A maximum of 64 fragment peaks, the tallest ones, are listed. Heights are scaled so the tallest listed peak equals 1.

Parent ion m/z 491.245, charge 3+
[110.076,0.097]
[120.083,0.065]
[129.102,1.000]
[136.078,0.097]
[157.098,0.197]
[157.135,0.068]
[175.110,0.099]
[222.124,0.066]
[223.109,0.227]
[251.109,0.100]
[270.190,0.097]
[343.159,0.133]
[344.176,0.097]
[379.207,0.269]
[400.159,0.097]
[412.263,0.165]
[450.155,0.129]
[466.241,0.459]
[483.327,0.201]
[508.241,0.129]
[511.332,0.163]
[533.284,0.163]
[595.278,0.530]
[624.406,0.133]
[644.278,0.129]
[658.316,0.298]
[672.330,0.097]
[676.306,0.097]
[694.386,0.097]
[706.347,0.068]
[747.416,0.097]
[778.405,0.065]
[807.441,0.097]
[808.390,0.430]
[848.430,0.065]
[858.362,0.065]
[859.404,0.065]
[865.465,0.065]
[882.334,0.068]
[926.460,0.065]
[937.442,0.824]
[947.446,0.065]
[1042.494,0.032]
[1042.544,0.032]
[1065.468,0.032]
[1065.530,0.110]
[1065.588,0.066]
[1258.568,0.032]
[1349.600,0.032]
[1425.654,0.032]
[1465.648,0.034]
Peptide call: GVSYKEGGVESGFR
Probability correct: 99%
PTMs: none; Chemical formula: C64H98N18O22; Cleavages seen: 7 of 13; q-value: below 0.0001
What each peak is: 120.083 = imm(F); 129.102 = a2; 136.078 = imm(Y); 157.098 = b2; 343.159 = internal-EGGV; 379.207 = y3; 466.241 = y4; 508.241 = internal-SYKE; 595.278 = y5; 658.316 = y12^2+; 808.390 = y8; 937.442 = y9; 1065.530 = y10

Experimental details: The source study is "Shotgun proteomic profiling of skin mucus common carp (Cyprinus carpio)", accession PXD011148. Derived from Cyprinus carpio. Sample details: material: skin mucus; treatment: Ichthyophthirius multifiliis exposure by cohabitation; time: 1 day post-exposure; group: exposed 1 day. Digestion protease: trypsin. Mass spectrometer: TripleTOF 5600.